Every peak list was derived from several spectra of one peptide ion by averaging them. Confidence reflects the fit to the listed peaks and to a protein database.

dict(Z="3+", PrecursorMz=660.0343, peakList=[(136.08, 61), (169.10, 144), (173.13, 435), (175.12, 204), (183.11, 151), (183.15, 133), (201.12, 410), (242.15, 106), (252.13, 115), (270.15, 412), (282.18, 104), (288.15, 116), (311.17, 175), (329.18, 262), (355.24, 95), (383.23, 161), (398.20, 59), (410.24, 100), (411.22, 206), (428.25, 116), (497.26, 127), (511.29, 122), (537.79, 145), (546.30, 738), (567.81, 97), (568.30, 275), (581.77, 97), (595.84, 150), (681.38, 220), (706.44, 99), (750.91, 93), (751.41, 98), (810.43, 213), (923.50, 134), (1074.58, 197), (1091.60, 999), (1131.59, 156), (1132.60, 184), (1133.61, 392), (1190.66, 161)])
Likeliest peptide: RFPTKSAVTKHQWVHR
ID confidence: high, 90%
Calculated monoisotopic mass: 1977.0809 Da
Share of listed intensity explained: 38%
Fragment ions:
y8: 1091.60
y8++: 546.30
b3++: 201.12
y1: 175.12
y8-NH3: 1074.58
y9: 1190.66
b3-H2O: 383.23
y9++: 595.84
y8-NH3++: 537.79

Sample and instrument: The sample comes from Mus musculus. Fragmented using HCD.